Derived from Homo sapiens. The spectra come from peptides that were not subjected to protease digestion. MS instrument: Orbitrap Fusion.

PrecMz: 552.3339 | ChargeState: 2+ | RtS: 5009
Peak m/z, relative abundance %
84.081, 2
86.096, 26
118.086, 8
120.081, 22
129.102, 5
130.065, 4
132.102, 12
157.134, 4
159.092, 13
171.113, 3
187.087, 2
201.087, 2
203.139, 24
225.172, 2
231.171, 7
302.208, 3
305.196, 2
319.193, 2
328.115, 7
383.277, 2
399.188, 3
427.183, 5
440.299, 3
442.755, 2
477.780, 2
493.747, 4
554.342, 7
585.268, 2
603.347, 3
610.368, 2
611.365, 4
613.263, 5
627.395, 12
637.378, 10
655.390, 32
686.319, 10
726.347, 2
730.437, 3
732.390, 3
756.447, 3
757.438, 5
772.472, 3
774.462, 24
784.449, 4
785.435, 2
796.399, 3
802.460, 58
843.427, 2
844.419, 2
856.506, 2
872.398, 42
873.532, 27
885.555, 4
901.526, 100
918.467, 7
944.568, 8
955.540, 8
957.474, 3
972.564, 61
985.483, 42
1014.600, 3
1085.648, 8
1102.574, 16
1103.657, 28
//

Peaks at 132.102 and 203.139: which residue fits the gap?
A difference of 71.037 is observed; it matches alanine (A), residue mass 71.037.

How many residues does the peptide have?
10 residues in total.

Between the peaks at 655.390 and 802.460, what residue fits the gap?
The gap comes to 147.070. The residue that fits is phenylalanine (F), residue mass 147.068.

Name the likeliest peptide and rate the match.
RLLGNTFVAL
Reliability: 99%

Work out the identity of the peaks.
y1+ = 132.102, y2+ = 203.139, y3+ = 302.208, b3+ = 383.277, b4+ = 440.299, b5+ = 554.342, b6+ = 655.390, b7+ = 802.460, b8+ = 901.526, b9+ = 972.564, b6-H2O+ = 637.378, b6-H2O++ = 319.193, b7-H2O+ = 784.449, b7-NH3+ = 785.435, b8-NH3++ = 442.755, b9-NH3+ = 955.540, b9-H2O++ = 477.780, a6+ = 627.395, a7+ = 774.462, a8+ = 873.532, a9+ = 944.568, prec+ = 1103.657, LG internal = 171.113, imm. L/I = 86.096, imm. F = 120.081

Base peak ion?
m/z 901.526, ion b8+, the first 8 residues (RLLGNTFV), charge 1+.

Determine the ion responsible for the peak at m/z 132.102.
m/z 132.102 corresponds to y1+, i.e. the last residue (L), charge 1+.

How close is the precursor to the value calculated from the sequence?
The mass error is +3.0 ppm, as the calculated m/z is 552.3322.

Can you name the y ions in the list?
y1, y2 and y3.